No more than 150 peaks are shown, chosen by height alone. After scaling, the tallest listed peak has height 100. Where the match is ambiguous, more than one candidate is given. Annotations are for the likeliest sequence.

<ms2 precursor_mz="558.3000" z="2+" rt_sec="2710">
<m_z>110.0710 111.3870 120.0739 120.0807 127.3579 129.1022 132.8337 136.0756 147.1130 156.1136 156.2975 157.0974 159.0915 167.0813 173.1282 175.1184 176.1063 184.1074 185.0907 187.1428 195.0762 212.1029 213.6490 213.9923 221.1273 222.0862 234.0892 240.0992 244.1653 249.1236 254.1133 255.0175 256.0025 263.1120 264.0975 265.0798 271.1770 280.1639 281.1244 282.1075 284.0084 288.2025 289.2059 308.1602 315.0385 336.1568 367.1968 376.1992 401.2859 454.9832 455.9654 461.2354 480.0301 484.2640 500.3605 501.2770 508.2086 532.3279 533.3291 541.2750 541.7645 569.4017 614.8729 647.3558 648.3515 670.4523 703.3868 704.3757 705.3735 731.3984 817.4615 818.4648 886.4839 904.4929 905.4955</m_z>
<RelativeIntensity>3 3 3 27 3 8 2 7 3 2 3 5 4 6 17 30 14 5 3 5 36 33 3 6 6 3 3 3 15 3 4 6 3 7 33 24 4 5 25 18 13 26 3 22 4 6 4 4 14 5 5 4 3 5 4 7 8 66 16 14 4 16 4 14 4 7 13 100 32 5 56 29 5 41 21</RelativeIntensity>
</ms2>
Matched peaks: 157.0974: int(PS-CO), 167.0813: int(PS-H2O), 175.1184: y1, 184.1074: a2, 185.0907: int(PS), 195.0762: b2-NH3, 212.1029: b2, 271.1770: y2-NH3, 281.1244: b3-H2O, 282.1075: b3-NH3, 288.2025: y2, 289.2059: y2 M+1, 401.2859: y3, 501.2770: y9++, 532.3279: y4, 533.3291: y4 M+1, 647.3558: y5, 704.3757: y6, 705.3735: y6 M+1, 817.4615: y7, 818.4648: y7 M+1, 886.4839: y8-H2O, 904.4929: y8, 905.4955: y8 M+1
Putative IDs:
- NPSLGN[Deamidated]MILR (90%)
Formula: C47H82N14O15S
Monoisotopic mass: 1114.5805 Da
Error: +4.4 ppm
Intensity explained: 61%
Bonds covered: 9 of 9
Measured neutral mass: 1114.585 Da
Residues the ladder does not order: none

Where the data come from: The sample under study is from Homo sapiens. Protease for the digest: trypsin. Fragmentation | HCD.